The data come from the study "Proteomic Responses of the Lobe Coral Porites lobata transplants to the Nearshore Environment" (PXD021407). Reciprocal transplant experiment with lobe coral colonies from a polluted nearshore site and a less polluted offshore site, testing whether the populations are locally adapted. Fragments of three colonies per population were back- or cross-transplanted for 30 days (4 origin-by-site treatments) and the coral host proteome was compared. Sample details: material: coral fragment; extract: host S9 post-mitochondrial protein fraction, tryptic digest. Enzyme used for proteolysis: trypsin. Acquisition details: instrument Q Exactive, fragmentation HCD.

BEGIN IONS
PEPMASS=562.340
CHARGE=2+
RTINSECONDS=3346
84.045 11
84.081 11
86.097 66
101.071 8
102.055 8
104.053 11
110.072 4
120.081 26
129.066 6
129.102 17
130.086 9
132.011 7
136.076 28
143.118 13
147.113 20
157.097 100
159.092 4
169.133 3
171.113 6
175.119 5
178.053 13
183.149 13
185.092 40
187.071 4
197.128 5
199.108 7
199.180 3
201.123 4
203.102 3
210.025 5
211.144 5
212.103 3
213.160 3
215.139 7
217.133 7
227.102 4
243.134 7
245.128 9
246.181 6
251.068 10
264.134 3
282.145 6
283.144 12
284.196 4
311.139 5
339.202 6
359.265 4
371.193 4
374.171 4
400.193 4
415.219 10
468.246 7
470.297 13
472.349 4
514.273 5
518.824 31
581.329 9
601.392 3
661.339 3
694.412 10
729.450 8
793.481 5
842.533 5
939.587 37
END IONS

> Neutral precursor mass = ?
Take the m/z, subtract 1.00728, multiply what remains by 2, and you get 1122.665 Da.

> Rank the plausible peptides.
SPPIQEILVK, 99%

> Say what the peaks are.
Imm-E-H2O	84.045
Imm-K-NH3	84.081
Imm-L/I	86.097
Imm-Q	101.071
Imm-E	102.055
y1-H2O	129.102
y1-NH3	130.086
y1	147.113
a2	157.097
int. PI-CO	183.149
b2	185.092
int. PI	211.144
int. LV	213.160
int. EI-CO	215.139
int. EI	243.134
y2	246.181
b3-H2O	264.134
b3	282.145
int. PIQ	339.202
y3	359.265
int. IQE	371.193
int. PIQE	468.246
y8++	470.297
y4	472.349
y9++	518.824
int. PIQEI	581.329
y5	601.392
int. PIQEIL	694.412
y6	729.450
y7	842.533
y8	939.587

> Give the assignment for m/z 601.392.
Peak at m/z 601.392, assigned y5: the last 5 residues (EILVK), charge 1+.

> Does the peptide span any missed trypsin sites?
No, none.